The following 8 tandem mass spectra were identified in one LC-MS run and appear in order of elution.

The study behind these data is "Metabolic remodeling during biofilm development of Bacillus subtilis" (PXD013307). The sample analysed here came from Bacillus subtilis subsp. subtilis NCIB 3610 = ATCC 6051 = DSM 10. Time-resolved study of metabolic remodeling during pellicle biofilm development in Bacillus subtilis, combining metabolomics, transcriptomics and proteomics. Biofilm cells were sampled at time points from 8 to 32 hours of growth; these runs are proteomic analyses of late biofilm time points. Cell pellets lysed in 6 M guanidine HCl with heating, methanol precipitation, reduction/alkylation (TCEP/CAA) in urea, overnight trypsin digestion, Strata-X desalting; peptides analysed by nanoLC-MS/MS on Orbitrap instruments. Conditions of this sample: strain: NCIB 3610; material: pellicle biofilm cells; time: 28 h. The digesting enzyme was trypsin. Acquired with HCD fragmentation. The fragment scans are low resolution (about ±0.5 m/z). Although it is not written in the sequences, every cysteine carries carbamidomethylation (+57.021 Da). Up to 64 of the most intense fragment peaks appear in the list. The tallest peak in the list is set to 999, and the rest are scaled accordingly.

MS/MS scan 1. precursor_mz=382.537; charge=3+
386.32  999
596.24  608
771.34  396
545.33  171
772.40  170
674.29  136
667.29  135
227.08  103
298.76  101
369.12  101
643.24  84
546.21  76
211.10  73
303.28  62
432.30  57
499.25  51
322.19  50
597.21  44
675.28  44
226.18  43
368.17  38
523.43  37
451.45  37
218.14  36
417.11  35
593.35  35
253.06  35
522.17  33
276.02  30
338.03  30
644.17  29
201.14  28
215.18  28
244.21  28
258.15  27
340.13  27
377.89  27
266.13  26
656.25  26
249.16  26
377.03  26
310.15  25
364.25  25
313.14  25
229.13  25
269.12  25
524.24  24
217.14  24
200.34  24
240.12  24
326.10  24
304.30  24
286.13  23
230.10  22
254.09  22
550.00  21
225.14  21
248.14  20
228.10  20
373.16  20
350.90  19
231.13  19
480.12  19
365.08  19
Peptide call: VSGMPEIERK (high, 99%)
Bonds covered: 6 of 9
Assignments:
386.32  999 y6 2+
596.24  608 n/a
771.34  396 y6
545.33  171 y4
772.40  170 y6 M+1
674.29  136 y5
667.29  135 n/a
227.08  103 n/a
298.76  101 n/a
369.12  101 n/a
643.24  84 n/a
546.21  76 y4 M+1
211.10  73 n/a
303.28  62 y2
432.30  57 y3
499.25  51 n/a
322.19  50 n/a
597.21  44 n/a
675.28  44 y5 M+1
226.18  43 n/a
368.17  38 n/a
523.43  37 n/a
451.45  37 n/a
218.14  36 n/a
417.11  35 n/a
593.35  35 n/a
253.06  35 n/a
522.17  33 n/a
276.02  30 n/a
338.03  30 n/a
644.17  29 n/a
201.14  28 n/a
215.18  28 n/a
244.21  28 b3
258.15  27 n/a
340.13  27 n/a
377.89  27 n/a
266.13  26 n/a
656.25  26 n/a
249.16  26 n/a
377.03  26 n/a
310.15  25 n/a
364.25  25 n/a
313.14  25 n/a
229.13  25 n/a
269.12  25 n/a
524.24  24 n/a
217.14  24 n/a
200.34  24 n/a
240.12  24 n/a
326.10  24 n/a
304.30  24 n/a
286.13  23 n/a
230.10  22 n/a
254.09  22 n/a
550.00  21 n/a
225.14  21 n/a
248.14  20 n/a
228.10  20 n/a
373.16  20 n/a
350.90  19 n/a
231.13  19 n/a
480.12  19 n/a
365.08  19 n/a

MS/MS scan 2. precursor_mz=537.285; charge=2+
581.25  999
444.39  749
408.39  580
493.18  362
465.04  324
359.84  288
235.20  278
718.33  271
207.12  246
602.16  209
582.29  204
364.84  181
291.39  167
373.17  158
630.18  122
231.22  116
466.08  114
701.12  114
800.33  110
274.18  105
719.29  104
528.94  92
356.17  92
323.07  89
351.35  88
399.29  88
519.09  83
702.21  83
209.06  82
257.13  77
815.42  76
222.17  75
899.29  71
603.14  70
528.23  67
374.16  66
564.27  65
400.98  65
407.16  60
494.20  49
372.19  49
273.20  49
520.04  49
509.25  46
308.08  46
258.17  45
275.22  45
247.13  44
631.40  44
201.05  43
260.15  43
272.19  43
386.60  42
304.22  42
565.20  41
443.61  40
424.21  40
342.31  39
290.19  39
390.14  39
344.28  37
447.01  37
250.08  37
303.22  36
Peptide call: [-17.0265]-QFPHHAVVR (high, 99%)
Bonds covered: 6 of 8
Assignments:
581.25  999 y5
444.39  749 y4
408.39  580 y7 2+
493.18  362 b4
465.04  324 n/a
359.84  288 y6 2+
235.20  278 n/a
718.33  271 y6
207.12  246 n/a
602.16  209 n/a
582.29  204 y5 M+1
364.84  181 n/a
291.39  167 y5 2+
373.17  158 y3
630.18  122 b5
231.22  116 n/a
466.08  114 n/a
701.12  114 b6
800.33  110 b7
274.18  105 y2
719.29  104 y6 M+1
528.94  92 n/a
356.17  92 b3 or y3-NH3
323.07  89 n/a
351.35  88 n/a
399.29  88 n/a
519.09  83 n/a
702.21  83 n/a
209.06  82 n/a
257.13  77 y2-NH3
815.42  76 y7
222.17  75 n/a
899.29  71 n/a
603.14  70 n/a
528.23  67 prec-H2O 2+
374.16  66 n/a
564.27  65 y5-NH3
400.98  65 n/a
407.16  60 n/a
494.20  49 b4 M+1
372.19  49 n/a
273.20  49 n/a
520.04  49 n/a
509.25  46 n/a
308.08  46 n/a
258.17  45 n/a
275.22  45 n/a
247.13  44 n/a
631.40  44 n/a
201.05  43 n/a
260.15  43 n/a
272.19  43 n/a
386.60  42 n/a
304.22  42 n/a
565.20  41 n/a
443.61  40 n/a
424.21  40 n/a
342.31  39 n/a
290.19  39 n/a
390.14  39 n/a
344.28  37 n/a
447.01  37 n/a
250.08  37 n/a
303.22  36 n/a

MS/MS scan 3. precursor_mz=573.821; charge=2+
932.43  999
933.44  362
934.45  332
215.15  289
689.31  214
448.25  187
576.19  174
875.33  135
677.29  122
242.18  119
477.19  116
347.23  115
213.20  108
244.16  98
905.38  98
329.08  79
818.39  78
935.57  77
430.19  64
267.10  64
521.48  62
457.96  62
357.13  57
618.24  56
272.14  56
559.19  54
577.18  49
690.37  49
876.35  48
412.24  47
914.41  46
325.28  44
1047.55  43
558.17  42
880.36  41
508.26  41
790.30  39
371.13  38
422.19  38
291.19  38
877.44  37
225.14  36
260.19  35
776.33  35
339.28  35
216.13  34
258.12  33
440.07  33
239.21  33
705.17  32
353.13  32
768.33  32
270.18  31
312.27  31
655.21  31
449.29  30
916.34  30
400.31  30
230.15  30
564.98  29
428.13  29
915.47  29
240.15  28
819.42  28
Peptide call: VLGSITVGEGSK (high, 99%)
Bonds covered: 8 of 11
Assignments:
932.43  999 n/a
933.44  362 n/a
934.45  332 y10
215.15  289 n/a
689.31  214 n/a
448.25  187 n/a
576.19  174 y6
875.33  135 n/a
677.29  122 y7
242.18  119 a3
477.19  116 y5
347.23  115 n/a
213.20  108 b2
244.16  98 n/a
905.38  98 n/a
329.08  79 a4
818.39  78 n/a
935.57  77 y10 M+1
430.19  64 n/a
267.10  64 n/a
521.48  62 n/a
457.96  62 n/a
357.13  57 b4
618.24  56 n/a
272.14  56 n/a
559.19  54 y6-NH3
577.18  49 y6 M+1
690.37  49 n/a
876.35  48 n/a
412.24  47 n/a
914.41  46 n/a
325.28  44 n/a
1047.55  43 y11
558.17  42 y6-H2O
880.36  41 n/a
508.26  41 n/a
790.30  39 y8
371.13  38 n/a
422.19  38 n/a
291.19  38 y3
877.44  37 n/a
225.14  36 n/a
260.19  35 n/a
776.33  35 n/a
339.28  35 n/a
216.13  34 n/a
258.12  33 n/a
440.07  33 n/a
239.21  33 n/a
705.17  32 n/a
353.13  32 n/a
768.33  32 n/a
270.18  31 b3
312.27  31 n/a
655.21  31 n/a
449.29  30 n/a
916.34  30 y10-H2O
400.31  30 n/a
230.15  30 n/a
564.98  29 n/a
428.13  29 n/a
915.47  29 n/a
240.15  28 n/a
819.42  28 n/a

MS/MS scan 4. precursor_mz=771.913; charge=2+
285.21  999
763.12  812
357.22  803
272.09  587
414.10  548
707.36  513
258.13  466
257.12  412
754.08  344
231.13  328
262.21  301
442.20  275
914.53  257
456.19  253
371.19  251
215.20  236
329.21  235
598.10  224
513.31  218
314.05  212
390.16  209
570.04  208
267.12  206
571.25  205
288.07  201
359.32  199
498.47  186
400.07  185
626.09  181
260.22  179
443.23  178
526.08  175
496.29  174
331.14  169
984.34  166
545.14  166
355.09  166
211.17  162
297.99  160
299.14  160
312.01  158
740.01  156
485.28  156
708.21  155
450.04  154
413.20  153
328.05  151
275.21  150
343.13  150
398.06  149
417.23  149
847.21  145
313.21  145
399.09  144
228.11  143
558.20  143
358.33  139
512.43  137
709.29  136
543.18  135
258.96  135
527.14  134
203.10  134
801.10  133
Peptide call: FHEALTSAETVPLK (high, 99%)
Bonds covered: 7 of 13
Assignments:
285.21  999 b2
763.12  812 prec-H2O 2+
357.22  803 y3
272.09  587 n/a
414.10  548 b3
707.36  513 n/a
258.13  466 n/a
257.12  412 a2
754.08  344 n/a
231.13  328 n/a
262.21  301 n/a
442.20  275 n/a
914.53  257 n/a
456.19  253 y4
371.19  251 n/a
215.20  236 n/a
329.21  235 n/a
598.10  224 b5
513.31  218 n/a
314.05  212 n/a
390.16  209 n/a
570.04  208 n/a
267.12  206 b2-H2O
571.25  205 n/a
288.07  201 n/a
359.32  199 n/a
498.47  186 n/a
400.07  185 n/a
626.09  181 n/a
260.22  179 y2
443.23  178 n/a
526.08  175 n/a
496.29  174 n/a
331.14  169 n/a
984.34  166 n/a
545.14  166 n/a
355.09  166 n/a
211.17  162 n/a
297.99  160 n/a
299.14  160 n/a
312.01  158 n/a
740.01  156 n/a
485.28  156 b4
708.21  155 n/a
450.04  154 n/a
413.20  153 n/a
328.05  151 n/a
275.21  150 n/a
343.13  150 n/a
398.06  149 n/a
417.23  149 n/a
847.21  145 n/a
313.21  145 n/a
399.09  144 n/a
228.11  143 n/a
558.20  143 n/a
358.33  139 y3 M+1
512.43  137 n/a
709.29  136 n/a
543.18  135 n/a
258.96  135 n/a
527.14  134 n/a
203.10  134 n/a
801.10  133 n/a

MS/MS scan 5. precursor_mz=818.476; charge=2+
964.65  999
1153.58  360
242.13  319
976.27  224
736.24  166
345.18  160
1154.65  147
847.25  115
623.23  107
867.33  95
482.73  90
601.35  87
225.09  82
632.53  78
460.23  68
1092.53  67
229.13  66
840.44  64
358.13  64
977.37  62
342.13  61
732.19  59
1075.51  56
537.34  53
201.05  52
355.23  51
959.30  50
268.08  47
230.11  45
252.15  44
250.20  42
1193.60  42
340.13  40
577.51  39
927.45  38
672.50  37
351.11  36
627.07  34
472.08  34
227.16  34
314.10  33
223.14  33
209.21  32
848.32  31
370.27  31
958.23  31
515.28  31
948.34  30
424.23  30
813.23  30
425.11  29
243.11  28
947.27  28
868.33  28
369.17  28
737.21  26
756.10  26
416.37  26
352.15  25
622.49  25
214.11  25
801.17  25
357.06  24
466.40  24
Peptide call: LQIQPESPVVELKR (fairly high, 90%)
Bonds covered: 6 of 13
Assignments:
964.65  999 n/a
1153.58  360 y10
242.13  319 b2
976.27  224 n/a
736.24  166 n/a
345.18  160 n/a
1154.65  147 y10 M+1
847.25  115 n/a
623.23  107 n/a
867.33  95 n/a
482.73  90 n/a
601.35  87 n/a
225.09  82 b2-NH3
632.53  78 n/a
460.23  68 n/a
1092.53  67 n/a
229.13  66 n/a
840.44  64 y7
358.13  64 n/a
977.37  62 n/a
342.13  61 n/a
732.19  59 n/a
1075.51  56 n/a
537.34  53 n/a
201.05  52 n/a
355.23  51 b3
959.30  50 n/a
268.08  47 n/a
230.11  45 n/a
252.15  44 n/a
250.20  42 n/a
1193.60  42 n/a
340.13  40 n/a
577.51  39 n/a
927.45  38 y8
672.50  37 n/a
351.11  36 n/a
627.07  34 n/a
472.08  34 n/a
227.16  34 n/a
314.10  33 n/a
223.14  33 n/a
209.21  32 n/a
848.32  31 n/a
370.27  31 n/a
958.23  31 n/a
515.28  31 n/a
948.34  30 n/a
424.23  30 n/a
813.23  30 n/a
425.11  29 n/a
243.11  28 n/a
947.27  28 n/a
868.33  28 n/a
369.17  28 n/a
737.21  26 n/a
756.10  26 n/a
416.37  26 y3
352.15  25 n/a
622.49  25 n/a
214.11  25 a2
801.17  25 n/a
357.06  24 n/a
466.40  24 n/a

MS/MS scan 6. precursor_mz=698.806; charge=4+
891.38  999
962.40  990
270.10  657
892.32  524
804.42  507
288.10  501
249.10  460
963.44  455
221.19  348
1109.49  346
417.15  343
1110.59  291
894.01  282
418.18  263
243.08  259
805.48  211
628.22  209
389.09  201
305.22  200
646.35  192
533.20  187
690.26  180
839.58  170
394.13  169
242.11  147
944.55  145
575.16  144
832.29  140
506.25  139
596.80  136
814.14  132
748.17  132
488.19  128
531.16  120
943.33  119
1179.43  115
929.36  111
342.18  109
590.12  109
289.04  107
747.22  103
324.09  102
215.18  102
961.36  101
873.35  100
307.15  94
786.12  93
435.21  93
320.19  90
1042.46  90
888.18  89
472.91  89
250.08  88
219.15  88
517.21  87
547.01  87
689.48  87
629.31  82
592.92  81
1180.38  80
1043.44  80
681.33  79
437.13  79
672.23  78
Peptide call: IYCNHASFDNDYIHIDWPHSCK (high, 99%)
Bonds covered: 11 of 21
Assignments:
891.38  999 n/a
962.40  990 n/a
270.10  657 n/a
892.32  524 n/a
804.42  507 n/a
288.10  501 n/a
249.10  460 a2
963.44  455 n/a
221.19  348 n/a
1109.49  346 n/a
417.15  343 n/a
1110.59  291 n/a
894.01  282 y21 3+
418.18  263 n/a
243.08  259 n/a
805.48  211 n/a
628.22  209 y5
389.09  201 n/a
305.22  200 n/a
646.35  192 n/a
533.20  187 b4-H2O
690.26  180 n/a
839.58  170 y20 3+
394.13  169 y3
242.11  147 n/a
944.55  145 n/a
575.16  144 n/a
832.29  140 n/a
506.25  139 n/a
596.80  136 n/a
814.14  132 n/a
748.17  132 y18 3+
488.19  128 n/a
531.16  120 y4
943.33  119 n/a
1179.43  115 y9
929.36  111 y7
342.18  109 n/a
590.12  109 n/a
289.04  107 n/a
747.22  103 n/a
324.09  102 n/a
215.18  102 n/a
961.36  101 n/a
873.35  100 n/a
307.15  94 y2
786.12  93 y12 2+ or y19 3+
435.21  93 n/a
320.19  90 n/a
1042.46  90 y8
888.18  89 n/a
472.91  89 n/a
250.08  88 n/a
219.15  88 n/a
517.21  87 n/a
547.01  87 n/a
689.48  87 n/a
629.31  82 y5 M+1
592.92  81 n/a
1180.38  80 y9 M+1
1043.44  80 n/a
681.33  79 n/a
437.13  79 b3
672.23  78 n/a

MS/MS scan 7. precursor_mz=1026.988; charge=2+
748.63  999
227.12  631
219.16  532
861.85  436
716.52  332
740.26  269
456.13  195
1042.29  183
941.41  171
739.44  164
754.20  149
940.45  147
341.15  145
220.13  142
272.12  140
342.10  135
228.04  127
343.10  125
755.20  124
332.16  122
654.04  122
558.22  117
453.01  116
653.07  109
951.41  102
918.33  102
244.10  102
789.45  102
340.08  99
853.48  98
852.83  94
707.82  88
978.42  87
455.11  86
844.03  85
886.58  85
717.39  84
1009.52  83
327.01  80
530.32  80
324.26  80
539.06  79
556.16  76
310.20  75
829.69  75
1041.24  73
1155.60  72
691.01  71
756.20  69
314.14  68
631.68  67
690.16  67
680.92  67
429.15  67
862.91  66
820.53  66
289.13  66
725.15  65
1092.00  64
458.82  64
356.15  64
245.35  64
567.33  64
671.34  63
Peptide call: FALPEPENNTSVTYM[+15.9949]APR (high, 99%)
Bonds covered: 9 of 17
Assignments:
748.63  999 y13 2+
227.12  631 n/a
219.16  532 b2
861.85  436 y15 2+
716.52  332 n/a
740.26  269 n/a
456.13  195 n/a
1042.29  183 n/a
941.41  171 n/a
739.44  164 y13-H2O 2+
754.20  149 y6
940.45  147 y8
341.15  145 n/a
220.13  142 n/a
272.12  140 y2
342.10  135 n/a
228.04  127 n/a
343.10  125 n/a
755.20  124 n/a
332.16  122 b3
654.04  122 n/a
558.22  117 b5
453.01  116 n/a
653.07  109 n/a
951.41  102 n/a
918.33  102 y16 2+
244.10  102 n/a
789.45  102 n/a
340.08  99 n/a
853.48  98 y7
852.83  94 n/a
707.82  88 n/a
978.42  87 n/a
455.11  86 n/a
844.03  85 n/a
886.58  85 n/a
717.39  84 n/a
1009.52  83 n/a
327.01  80 n/a
530.32  80 a5
324.26  80 n/a
539.06  79 n/a
556.16  76 n/a
310.20  75 n/a
829.69  75 n/a
1041.24  73 n/a
1155.60  72 y10
691.01  71 n/a
756.20  69 n/a
314.14  68 b3-H2O
631.68  67 n/a
690.16  67 n/a
680.92  67 n/a
429.15  67 b4
862.91  66 n/a
820.53  66 n/a
289.13  66 n/a
725.15  65 n/a
1092.00  64 n/a
458.82  64 n/a
356.15  64 n/a
245.35  64 n/a
567.33  64 n/a
671.34  63 n/a

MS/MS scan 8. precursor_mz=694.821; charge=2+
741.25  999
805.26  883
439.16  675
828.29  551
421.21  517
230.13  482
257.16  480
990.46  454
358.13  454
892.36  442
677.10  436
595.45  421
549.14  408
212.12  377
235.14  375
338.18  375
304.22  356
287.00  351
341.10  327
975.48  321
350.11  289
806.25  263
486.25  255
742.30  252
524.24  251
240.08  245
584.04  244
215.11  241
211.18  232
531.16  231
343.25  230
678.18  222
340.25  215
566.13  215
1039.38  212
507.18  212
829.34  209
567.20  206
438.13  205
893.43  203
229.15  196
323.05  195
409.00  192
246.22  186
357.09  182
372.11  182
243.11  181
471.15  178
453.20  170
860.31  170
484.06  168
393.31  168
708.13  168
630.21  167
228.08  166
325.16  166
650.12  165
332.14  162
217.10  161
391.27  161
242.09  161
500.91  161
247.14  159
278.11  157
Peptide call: EGYFSPLAMM[+15.9949]AR (fairly high, 85%); or EGYFSPLAM[+15.9949]MAR (very low, 10%)
The doubt is over which residue is modified.
Bonds covered: 8 of 11
Assignments for the first candidate:
741.25  999 n/a
805.26  883 y7
439.16  675 n/a
828.29  551 n/a
421.21  517 n/a
230.13  482 n/a
257.16  480 n/a
990.46  454 n/a
358.13  454 n/a
892.36  442 y8
677.10  436 n/a
595.45  421 y5
549.14  408 n/a
212.12  377 n/a
235.14  375 n/a
338.18  375 n/a
304.22  356 n/a
287.00  351 n/a
341.10  327 n/a
975.48  321 n/a
350.11  289 b3
806.25  263 y7 M+1
486.25  255 n/a
742.30  252 n/a
524.24  251 y4
240.08  245 n/a
584.04  244 b5
215.11  241 n/a
211.18  232 n/a
531.16  231 n/a
343.25  230 n/a
678.18  222 n/a
340.25  215 n/a
566.13  215 b5-H2O
1039.38  212 y9
507.18  212 y4-NH3
829.34  209 n/a
567.20  206 n/a
438.13  205 n/a
893.43  203 y8 M+1
229.15  196 y2-NH3
323.05  195 n/a
409.00  192 n/a
246.22  186 y2
357.09  182 n/a
372.11  182 n/a
243.11  181 n/a
471.15  178 n/a
453.20  170 n/a
860.31  170 n/a
484.06  168 n/a
393.31  168 y3
708.13  168 y6
630.21  167 n/a
228.08  166 y2-H2O
325.16  166 n/a
650.12  165 n/a
332.14  162 b3-H2O
217.10  161 n/a
391.27  161 n/a
242.09  161 n/a
500.91  161 n/a
247.14  159 n/a
278.11  157 n/a